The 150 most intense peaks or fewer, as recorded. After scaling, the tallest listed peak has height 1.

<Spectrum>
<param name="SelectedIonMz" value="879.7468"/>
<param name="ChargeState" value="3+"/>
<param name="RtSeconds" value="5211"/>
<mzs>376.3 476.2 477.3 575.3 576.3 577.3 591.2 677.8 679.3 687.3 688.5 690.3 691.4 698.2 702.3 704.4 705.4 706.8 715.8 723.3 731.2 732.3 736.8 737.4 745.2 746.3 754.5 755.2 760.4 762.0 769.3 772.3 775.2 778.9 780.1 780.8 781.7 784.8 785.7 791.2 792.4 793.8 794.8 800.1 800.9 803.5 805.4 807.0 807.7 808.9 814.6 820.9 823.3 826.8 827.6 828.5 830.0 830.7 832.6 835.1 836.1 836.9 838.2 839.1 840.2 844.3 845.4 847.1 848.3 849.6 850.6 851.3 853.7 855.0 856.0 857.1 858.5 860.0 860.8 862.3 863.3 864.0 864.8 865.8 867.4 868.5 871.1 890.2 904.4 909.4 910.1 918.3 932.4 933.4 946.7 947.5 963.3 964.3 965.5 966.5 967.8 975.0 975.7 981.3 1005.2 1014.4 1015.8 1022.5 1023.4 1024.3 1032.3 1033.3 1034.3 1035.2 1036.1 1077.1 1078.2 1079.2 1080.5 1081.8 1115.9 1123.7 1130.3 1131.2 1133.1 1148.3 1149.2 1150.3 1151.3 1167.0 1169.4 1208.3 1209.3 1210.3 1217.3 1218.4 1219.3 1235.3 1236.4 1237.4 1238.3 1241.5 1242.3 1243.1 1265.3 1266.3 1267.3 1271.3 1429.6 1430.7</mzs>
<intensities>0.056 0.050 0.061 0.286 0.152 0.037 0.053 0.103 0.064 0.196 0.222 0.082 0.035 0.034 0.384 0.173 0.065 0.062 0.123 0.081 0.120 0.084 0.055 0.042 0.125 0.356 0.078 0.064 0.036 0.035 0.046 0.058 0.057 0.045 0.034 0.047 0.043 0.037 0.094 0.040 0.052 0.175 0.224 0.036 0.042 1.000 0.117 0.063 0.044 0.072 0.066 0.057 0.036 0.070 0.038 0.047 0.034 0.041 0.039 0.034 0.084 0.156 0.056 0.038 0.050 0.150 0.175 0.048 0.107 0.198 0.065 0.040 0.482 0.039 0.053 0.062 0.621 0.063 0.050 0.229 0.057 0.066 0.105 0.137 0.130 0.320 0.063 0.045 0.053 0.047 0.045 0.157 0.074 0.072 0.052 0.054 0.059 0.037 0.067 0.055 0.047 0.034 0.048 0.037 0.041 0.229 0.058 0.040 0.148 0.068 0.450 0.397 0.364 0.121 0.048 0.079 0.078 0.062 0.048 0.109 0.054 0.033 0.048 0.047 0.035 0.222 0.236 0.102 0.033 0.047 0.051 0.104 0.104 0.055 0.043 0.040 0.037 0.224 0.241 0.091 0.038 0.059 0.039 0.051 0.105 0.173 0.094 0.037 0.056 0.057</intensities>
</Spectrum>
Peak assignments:
m/z 476.2: y4
m/z 575.3: y5
m/z 690.3: y6
m/z 803.5: y7
m/z 932.4: y8
m/z 1429.6: y13
m/z 715.8: y13(2+)
m/z 591.2: b3
m/z 704.4: b4
m/z 1208.3: b8
m/z 1265.3: b9
m/z 702.3: b10(2+)
m/z 745.2: b11(2+)
m/z 853.7: b13(2+)
m/z 1032.3: b16(2+)
m/z 1081.8: b17(2+)
m/z 793.8: b12-18(2+)
m/z 844.3: b13-18(2+)
m/z 687.3: b4-17 or y12(2+)
m/z 918.3: y16(2+) or b14(2+)
m/z 691.4: y6 13C
m/z 705.4: b4 13C
m/z 1430.7: y13 13C
Suggested sequence: (+229.16)-NSC(+57.02)IVC(+57.02)NMGHSN(+0.98)TEIDVTSLR, 95%
Formula: C103[13C]4H178N31[15N]O39S3
Theoretical neutral mass: 2636.2196 Da
Precursor error: -0.4 ppm
Bonds covered: 11 of 20
Source protein: S-adenosylhomocysteine hydrolase-like protein 1 (AHCYL1, O43865)
Precursor neutral mass: 2636.219 Da

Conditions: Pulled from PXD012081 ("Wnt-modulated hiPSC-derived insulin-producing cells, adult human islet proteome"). The sample was prepared from Homo sapiens. Experimental condition: run type: fraction series; material: hiPSC-derived pancreatic endocrine cells and adult pancreatic islets (mixed in TMT pool); extract: basic pH reversed-phase peptide fraction. Enzymatic digestion was performed using trypsin. The spectra come from Orbitrap Fusion, and fragmentation was by CID. MS2 resolution: low (0.5 m/z tolerance).